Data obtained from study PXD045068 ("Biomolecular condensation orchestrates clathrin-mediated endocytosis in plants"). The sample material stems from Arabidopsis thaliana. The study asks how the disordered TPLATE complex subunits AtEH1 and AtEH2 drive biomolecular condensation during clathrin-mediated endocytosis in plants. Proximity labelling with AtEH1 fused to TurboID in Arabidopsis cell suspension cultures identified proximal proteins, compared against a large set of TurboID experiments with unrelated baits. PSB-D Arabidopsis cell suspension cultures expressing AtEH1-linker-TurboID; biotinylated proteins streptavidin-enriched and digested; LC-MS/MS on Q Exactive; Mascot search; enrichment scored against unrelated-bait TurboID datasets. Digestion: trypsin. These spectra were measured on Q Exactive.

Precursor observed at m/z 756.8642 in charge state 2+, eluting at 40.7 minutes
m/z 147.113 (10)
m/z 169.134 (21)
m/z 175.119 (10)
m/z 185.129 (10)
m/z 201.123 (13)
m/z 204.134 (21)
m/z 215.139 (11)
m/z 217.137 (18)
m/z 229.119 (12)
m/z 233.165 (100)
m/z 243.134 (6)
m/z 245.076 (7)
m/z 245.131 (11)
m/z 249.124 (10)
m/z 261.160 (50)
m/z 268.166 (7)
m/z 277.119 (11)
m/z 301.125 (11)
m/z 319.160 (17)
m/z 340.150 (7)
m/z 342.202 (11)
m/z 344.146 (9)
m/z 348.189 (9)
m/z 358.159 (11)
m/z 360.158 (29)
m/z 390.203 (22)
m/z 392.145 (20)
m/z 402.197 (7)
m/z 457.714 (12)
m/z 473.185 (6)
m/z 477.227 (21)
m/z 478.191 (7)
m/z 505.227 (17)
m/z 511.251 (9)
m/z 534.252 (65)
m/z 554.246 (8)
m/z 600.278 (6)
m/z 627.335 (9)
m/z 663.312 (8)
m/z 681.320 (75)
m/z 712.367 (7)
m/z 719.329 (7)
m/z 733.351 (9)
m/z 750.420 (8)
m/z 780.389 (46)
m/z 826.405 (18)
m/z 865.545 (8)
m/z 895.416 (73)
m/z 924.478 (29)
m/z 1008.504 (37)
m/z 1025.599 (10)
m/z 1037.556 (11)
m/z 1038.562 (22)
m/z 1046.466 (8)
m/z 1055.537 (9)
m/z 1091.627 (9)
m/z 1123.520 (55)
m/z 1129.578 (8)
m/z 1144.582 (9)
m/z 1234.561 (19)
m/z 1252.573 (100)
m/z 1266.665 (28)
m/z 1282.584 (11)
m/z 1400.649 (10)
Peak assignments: y1 147.113; int(DL-CO) 201.123; y2 204.134; int(DL) 229.119; a2 233.165; int(ED) 245.076; int(FE-CO) 249.124; b2 261.160; int(FE) 277.119; y3 319.160; int(EDL-H2O) 340.150; int(DLD) 344.146; int(EDL) 358.159; b3 390.203; int(FED) 392.145; int(EDLD) 473.185; y5 477.227; b4 505.227; y6 534.252; y7-H2O 663.312; y7 681.320; y8 780.389; y9 895.416; y10 1008.504; b10 1123.520; y12-H2O 1234.561; y12 1252.573
Proposed peptide: LFEDLDVFGSADGK
Match confidence: confident, 99%
Chemical formula: C68H101N15O24 | Mass error: -0.4 ppm | Explained intensity: 66% | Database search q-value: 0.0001 | Order not shown by the fragments: L1-F2